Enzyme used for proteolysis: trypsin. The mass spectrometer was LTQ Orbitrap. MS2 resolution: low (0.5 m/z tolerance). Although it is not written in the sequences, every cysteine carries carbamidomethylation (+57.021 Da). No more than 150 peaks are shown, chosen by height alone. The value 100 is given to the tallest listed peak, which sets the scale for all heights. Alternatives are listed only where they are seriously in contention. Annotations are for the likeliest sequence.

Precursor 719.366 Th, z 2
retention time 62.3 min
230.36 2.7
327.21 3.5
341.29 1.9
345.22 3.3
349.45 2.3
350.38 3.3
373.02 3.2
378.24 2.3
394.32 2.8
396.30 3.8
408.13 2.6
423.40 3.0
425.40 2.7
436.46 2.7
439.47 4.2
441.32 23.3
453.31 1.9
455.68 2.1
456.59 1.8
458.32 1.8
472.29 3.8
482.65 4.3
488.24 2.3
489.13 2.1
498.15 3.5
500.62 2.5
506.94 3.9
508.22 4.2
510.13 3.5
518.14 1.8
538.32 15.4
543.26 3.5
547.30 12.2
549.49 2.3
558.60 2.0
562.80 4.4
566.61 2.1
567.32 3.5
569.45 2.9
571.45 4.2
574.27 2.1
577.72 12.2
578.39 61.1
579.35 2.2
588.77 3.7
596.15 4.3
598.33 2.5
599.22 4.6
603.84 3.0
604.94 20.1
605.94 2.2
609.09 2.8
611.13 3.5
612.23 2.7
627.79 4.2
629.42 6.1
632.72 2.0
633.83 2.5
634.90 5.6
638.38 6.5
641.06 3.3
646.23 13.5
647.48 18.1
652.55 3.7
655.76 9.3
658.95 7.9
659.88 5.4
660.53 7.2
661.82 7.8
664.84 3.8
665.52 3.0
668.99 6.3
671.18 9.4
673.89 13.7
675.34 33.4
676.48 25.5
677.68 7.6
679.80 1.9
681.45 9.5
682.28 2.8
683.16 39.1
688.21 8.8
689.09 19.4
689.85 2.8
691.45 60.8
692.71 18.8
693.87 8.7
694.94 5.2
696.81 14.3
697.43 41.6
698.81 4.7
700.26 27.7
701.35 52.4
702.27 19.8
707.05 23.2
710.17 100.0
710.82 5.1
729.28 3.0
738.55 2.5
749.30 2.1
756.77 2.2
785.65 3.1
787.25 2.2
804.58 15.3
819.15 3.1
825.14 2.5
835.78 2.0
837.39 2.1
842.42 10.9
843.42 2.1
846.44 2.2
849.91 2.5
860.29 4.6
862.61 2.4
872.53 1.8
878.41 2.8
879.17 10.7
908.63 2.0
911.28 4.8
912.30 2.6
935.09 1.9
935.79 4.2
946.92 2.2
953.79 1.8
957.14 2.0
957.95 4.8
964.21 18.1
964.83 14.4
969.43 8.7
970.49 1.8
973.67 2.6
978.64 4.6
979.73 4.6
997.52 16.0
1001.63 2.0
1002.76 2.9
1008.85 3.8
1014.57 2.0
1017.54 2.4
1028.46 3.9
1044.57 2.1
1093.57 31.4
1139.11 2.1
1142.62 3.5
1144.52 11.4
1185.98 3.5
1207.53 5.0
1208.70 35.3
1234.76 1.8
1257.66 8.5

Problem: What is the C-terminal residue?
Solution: Arginine, i.e. R.

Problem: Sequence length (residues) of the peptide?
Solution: The peptide is 11 residues long.

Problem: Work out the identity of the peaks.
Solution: 327.21 is b3-18, 345.22 is b3, 441.32 is y3, 538.32 is y8-18^2, 547.30 is y8^2, 578.39 is y4, 579.35 is y4 isotope, 604.94 is y9^2, 691.45 is y5, 710.17 is precursor-18^2, 729.28 is b6-18, 804.58 is y6, 842.42 is b7-18, 997.52 is b8, 1093.57 is y8, 1144.52 is b9, 1208.70 is y9, 1257.66 is b10

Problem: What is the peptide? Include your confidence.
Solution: TQDECILHFLR(+6), secure, 99%